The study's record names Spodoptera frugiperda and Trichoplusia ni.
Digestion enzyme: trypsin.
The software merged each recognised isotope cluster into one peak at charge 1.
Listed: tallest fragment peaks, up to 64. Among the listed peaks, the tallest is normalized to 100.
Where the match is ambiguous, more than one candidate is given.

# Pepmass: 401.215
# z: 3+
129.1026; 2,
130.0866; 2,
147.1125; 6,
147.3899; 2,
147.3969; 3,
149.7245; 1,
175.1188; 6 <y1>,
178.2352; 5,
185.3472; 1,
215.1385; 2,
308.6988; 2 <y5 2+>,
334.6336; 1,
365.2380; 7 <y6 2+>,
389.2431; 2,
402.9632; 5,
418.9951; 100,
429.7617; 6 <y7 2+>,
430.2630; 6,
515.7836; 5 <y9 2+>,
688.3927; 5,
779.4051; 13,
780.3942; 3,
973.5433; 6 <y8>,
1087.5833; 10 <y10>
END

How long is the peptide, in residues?
The peptide is 12 residues long.

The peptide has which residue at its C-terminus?
Residue: arginine (R).

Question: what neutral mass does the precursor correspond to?
Mass (neutral) 1200.623 Da, computed as (m/z − 1.00728) × 3.

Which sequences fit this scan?
GGGGDELTALRR
How sure: 99%

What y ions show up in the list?
y1, y5, y6, y7, y8, y9 and y10.

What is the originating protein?
Unconventional myosin-XVIIIa isoform X1 (LOC113493528, A0A7E5VGE2, Trichoplusia ni), residues 1668 to 1679.